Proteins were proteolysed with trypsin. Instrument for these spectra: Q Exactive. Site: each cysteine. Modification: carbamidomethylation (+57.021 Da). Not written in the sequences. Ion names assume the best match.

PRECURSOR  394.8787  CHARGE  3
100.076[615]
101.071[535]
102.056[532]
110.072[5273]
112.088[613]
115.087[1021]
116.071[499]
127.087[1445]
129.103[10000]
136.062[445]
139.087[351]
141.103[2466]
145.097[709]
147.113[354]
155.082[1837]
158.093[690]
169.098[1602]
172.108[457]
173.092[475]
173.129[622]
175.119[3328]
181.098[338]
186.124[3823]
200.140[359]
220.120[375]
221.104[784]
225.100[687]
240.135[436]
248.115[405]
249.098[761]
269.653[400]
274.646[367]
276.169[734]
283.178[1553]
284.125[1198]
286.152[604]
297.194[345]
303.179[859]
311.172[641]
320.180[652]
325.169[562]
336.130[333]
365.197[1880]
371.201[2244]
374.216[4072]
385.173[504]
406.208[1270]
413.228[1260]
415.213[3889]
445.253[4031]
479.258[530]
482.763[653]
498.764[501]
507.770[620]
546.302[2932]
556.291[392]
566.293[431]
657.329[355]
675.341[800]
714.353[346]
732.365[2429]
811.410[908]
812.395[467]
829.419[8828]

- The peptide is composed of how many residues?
  Its length is 12 residues.

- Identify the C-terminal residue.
  R, that is, arginine.

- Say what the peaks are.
  y8 829.419; y3 374.216; y4 445.253; y8++ 415.213; internal GK 186.124; y1 175.119; y5 546.302; a2 141.103; y7 732.365; y11+++ 371.201; internal PG 155.082; b2 169.098; internal PGK 283.178; internal PG-CO 127.087; y8-H2O++ 406.208; internal PGE 284.125; y8-H2O 811.410; y2 303.179; y6 675.341; internal TA-CO 145.097; y1-NH3 158.093; y10++ 507.770; immonium R-NH3 112.088; y2-NH3 286.152; immonium Q 101.071; immonium E 102.056; y9++ 479.258; internal PGET 385.173; y10-H2O++ 498.764; internal TA 173.092; y8-NH3 812.395; internal PGKPGE 566.293; y11++ 556.291; y6-H2O 657.329; y7-H2O 714.353

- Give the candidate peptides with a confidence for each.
  APGKPGETAAQR
ID confidence: confident, 99%
Also possible: none in contention